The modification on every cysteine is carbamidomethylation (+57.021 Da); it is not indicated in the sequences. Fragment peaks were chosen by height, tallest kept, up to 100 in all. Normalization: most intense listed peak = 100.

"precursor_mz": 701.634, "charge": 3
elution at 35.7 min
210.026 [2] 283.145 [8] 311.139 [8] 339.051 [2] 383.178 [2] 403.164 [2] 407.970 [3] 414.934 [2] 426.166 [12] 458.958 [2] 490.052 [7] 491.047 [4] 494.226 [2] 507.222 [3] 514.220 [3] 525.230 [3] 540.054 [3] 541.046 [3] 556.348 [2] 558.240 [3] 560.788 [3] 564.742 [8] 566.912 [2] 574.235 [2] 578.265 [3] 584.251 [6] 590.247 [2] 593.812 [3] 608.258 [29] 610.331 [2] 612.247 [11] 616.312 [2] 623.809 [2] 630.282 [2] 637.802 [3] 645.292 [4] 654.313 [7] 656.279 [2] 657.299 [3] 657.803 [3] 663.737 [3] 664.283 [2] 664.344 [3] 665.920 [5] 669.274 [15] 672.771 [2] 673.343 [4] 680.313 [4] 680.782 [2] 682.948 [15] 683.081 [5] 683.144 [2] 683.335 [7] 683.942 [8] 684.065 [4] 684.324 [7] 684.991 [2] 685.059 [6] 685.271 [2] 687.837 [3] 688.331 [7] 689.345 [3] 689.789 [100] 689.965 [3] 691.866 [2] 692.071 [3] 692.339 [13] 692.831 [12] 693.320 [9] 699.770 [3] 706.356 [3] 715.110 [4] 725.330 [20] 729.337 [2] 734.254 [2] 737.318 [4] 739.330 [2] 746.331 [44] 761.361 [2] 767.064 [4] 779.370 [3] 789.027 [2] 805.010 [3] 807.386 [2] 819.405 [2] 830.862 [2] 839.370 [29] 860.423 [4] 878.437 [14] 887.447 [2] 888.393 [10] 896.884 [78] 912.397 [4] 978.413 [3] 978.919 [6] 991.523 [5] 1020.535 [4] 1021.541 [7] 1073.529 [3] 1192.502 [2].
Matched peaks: 689.789: y(12)²⁺ | 896.884: y(15)²⁺ | 746.331: y(13)²⁺ | 839.370: y(14)²⁺ | 608.258: y(11)²⁺ | 725.330: b(5) | 426.166: b(3) | 612.247: b(4) | 888.393: b(6) | 283.145: a(2) | 311.139: b(2) | 564.742: y(10)²⁺ | 654.313: y(6) | 584.251: a(4) | 978.919: y(16)²⁺ 13C | 912.397: y(8) | 514.220: y(9)²⁺ | 978.413: y(16)²⁺ | 578.265: YDWI internal | 680.782: y(12)-H2O²⁺ | 383.178: y(7)-H2O²⁺ | 830.862: y(14)-NH3²⁺
Peptide candidates:
#1 FYDWIYSTDEEPHMGGR - very strong, 99%
Molecular formula: C95H127N23O30S
Monoisotopic mass: 2101.8840 Da
Explained intensity: 56%
Bonds covered: 10 of 16
Source protein: Oxygen-dependent choline dehydrogenase (betA, P60336)
Species: Staphylococcus aureus
Residues whose order the peaks leave open: P12-R17

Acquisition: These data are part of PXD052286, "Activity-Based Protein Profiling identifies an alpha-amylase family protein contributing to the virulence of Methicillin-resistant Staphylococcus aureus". The sample was obtained from Staphylococcus aureus. Recorded for this sample: strain: USA300 JE2; material: cells; medium: tryptic soy agar with 100 mM MgCl2; time: 24 h growth; extract: streptavidin enrichment of probe-labelled proteins. Peptides were generated by digestion with trypsin. The instrument was LTQ Orbitrap, and the fragmentation method was CID.